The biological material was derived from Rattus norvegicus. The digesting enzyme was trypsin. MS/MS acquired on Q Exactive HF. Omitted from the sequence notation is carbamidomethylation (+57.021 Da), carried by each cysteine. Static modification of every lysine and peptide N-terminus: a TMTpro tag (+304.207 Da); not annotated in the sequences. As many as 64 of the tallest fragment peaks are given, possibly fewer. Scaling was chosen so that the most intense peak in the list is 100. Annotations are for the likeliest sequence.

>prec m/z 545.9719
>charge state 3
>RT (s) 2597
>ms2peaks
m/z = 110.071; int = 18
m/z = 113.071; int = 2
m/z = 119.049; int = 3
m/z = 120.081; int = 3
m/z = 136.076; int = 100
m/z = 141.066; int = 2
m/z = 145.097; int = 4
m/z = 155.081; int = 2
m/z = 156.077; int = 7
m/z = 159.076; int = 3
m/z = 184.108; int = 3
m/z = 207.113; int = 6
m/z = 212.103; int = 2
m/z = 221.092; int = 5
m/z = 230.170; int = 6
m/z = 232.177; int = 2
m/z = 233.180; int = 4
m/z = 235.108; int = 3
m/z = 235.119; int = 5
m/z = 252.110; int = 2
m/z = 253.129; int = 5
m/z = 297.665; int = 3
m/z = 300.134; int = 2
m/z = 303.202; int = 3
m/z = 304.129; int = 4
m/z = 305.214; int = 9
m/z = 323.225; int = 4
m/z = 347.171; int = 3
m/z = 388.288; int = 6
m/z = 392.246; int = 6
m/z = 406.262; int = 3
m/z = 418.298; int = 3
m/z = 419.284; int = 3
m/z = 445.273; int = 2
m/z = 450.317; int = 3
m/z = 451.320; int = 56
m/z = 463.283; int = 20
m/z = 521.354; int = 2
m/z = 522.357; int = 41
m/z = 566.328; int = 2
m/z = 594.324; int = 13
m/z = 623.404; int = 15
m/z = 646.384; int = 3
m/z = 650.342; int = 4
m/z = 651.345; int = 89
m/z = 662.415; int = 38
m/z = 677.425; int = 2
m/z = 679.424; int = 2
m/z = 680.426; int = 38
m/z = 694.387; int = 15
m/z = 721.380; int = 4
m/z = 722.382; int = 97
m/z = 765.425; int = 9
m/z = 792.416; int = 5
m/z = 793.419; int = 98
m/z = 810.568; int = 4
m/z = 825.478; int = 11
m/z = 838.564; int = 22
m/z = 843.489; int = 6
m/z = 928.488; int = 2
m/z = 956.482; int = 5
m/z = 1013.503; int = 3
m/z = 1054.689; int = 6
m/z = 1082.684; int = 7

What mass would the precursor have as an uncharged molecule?
The expression (m/z − 1.00728) × 3 evaluates to 1634.894 Da.

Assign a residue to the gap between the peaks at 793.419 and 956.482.
With a residue mass of 163.063, tyrosine (Y) matches the gap of 163.063.

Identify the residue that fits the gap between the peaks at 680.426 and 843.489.
The step is 163.063; tyrosine (Y) has residue mass 163.063 and matches it.

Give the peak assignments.
136.076: imm. Y | 141.066: internal GT-H2O | 159.076: internal GT | 207.113: internal AY-CO | 221.092: internal YG | 235.108: internal AY | 303.202: y3-H2O²⁺ | 305.214: whole tag | 392.246: b1 | 445.273: b2-H2O | 451.320: y1 | 463.283: b2 | 522.357: y2 | 566.328: a3 | 594.324: b3 | 623.404: y3 | 651.345: b4 | 662.415: y4-H2O | 680.426: y4 | 694.387: a5 | 722.382: b5 | 765.425: a6 | 793.419: b6 | 825.478: y5-H2O | 843.489: y5 | 928.488: a7 | 956.482: b7 | 1013.503: b8

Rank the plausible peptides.
#1 SAMGAAYGTAK 99%

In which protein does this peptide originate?
V-type proton ATPase 16 kDa proteolipid subunit c (Atp6v0c, P63081), residues 26 to 36.

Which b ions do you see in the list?
b1, b2, b3, b4, b5, b6, b7 and b8.